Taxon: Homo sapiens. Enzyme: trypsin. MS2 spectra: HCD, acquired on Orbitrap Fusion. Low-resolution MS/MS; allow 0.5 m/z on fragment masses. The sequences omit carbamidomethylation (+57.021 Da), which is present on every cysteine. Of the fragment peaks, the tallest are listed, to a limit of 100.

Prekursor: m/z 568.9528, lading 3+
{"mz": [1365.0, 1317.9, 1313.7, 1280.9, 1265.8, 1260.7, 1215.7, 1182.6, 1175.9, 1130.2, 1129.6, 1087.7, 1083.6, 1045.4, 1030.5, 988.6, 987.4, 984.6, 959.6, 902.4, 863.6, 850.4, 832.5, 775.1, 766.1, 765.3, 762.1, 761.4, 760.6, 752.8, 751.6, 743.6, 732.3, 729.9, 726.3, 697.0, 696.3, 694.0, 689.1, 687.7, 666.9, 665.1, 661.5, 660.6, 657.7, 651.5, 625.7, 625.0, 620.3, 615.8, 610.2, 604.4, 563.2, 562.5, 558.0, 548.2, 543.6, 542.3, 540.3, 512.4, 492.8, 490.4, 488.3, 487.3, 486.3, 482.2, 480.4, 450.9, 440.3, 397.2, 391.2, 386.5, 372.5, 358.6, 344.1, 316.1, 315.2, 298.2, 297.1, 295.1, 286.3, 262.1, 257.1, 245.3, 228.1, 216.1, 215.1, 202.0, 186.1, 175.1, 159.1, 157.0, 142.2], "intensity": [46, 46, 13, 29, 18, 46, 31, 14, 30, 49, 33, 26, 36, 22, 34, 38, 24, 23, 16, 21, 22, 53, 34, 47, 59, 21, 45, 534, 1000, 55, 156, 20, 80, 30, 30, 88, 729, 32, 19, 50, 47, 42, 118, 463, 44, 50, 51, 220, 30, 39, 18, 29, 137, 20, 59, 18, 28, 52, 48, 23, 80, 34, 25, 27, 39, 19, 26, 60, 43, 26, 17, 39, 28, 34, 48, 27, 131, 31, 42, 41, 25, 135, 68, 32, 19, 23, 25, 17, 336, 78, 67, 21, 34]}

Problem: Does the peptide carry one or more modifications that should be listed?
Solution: None to report.

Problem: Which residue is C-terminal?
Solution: R, that is, arginine.

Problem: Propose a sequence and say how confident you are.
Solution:
#1 GKEAAGSVRTEEVESR 99%

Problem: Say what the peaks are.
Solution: 175.1 y1, 186.1 b2, 262.1 y2, 297.1 b3-H2O, 315.2 b3, 391.2 y3, 563.2 parent-H2O+++, 625.0 y11++, 660.6 y12++, 696.3 y13++, 751.6 y14-H2O++, 760.6 y14++, 1215.7 b12

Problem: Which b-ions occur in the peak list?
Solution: b2, b3 and b12.